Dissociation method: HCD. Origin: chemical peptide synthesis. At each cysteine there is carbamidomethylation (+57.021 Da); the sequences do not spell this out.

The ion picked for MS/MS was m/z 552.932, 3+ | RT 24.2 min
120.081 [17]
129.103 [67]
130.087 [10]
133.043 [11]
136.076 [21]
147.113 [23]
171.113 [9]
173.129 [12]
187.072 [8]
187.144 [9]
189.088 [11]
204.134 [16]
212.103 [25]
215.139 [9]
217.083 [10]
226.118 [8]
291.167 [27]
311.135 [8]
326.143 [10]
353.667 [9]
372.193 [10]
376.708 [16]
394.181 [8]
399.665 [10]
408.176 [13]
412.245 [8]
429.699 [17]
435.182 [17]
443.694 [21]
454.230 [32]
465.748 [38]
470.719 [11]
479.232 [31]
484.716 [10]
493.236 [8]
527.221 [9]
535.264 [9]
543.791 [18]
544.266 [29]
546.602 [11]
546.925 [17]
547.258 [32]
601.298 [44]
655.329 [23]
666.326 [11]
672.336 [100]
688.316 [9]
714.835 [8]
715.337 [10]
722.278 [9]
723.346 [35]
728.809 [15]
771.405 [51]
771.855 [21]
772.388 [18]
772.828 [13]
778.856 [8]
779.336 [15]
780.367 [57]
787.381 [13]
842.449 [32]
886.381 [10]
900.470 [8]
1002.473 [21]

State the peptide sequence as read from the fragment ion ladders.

Precursor m/z 552.932 at 3+ works out to 1655.774 Da neutral mass.

From a start of water plus a proton (19.018), the y ions read from the C-terminal end:
y1 147.113: +128.095 = K
y2 204.134: +57.021 = G
y3 291.167: +87.033 = S
y4 454.230: +163.063 = Y
y5 601.298: +147.068 = F
y6 672.336: +71.038 = A
y7 771.405: +99.069 = V
y8 842.449: +71.044 = A
y9 1002.473: +160.024 = C(+57.02)
From the last y ion up to MH+: 654.31 = unidentified residues

b series, read from the N-terminus, beginning at a proton (1.007):
b2 212.103: +211.096 = a gap that may be N + P (this step gives no order)
b3 326.143: +114.040 = N
b5 527.221: +201.078 = a gap that may be N + S (this step gives no order)
b(n) 886.381: +359.160 = unidentified residues

Joining the ladders at b 527.221 and y 1002.473: 128.09 = K

Putting the steps together: (211.096 Da)N(201.078 Da)KCAVAFYSGK. This is not a full sequence.

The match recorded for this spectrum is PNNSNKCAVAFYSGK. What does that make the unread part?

PN weighs 211.096, for the gap of 211.096.
SN weighs 201.075, for the gap of 201.078.
Total: 1655.773 Da calculated, 1655.774 Da from the precursor.

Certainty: secure, 99%
Annotation: 672.336 = y_6; 129.103 = y_1-H2O; 780.367 = y_14++; 771.405 = y_7; 601.298 = y_5; 723.346 = y_13++; 842.449 = y_8; 547.258 = prec-NH3+++; 454.230 = y_4; 291.167 = y_3; 212.103 = b_2; 147.113 = y_1; 136.076 = imm. Y; 771.855 = y_14-NH3++; 443.694 = b_8++; 1002.473 = y_9; 546.925 = prec-H2O+++; 435.182 = b_8-NH3++; 120.081 = imm. F; 204.134 = y_2; 408.176 = b_7++; 133.043 = imm. C(cam); 666.326 = y_12++; 130.087 = y_1-NH3; 399.665 = b_7-NH3++; 484.716 = b_9-NH3++; 886.381 = b_8; 715.337 = y_13-NH3++ 13C; 326.143 = b_3; 527.221 = b_5; 171.113 = AV internal; 714.835 = y_13-NH3++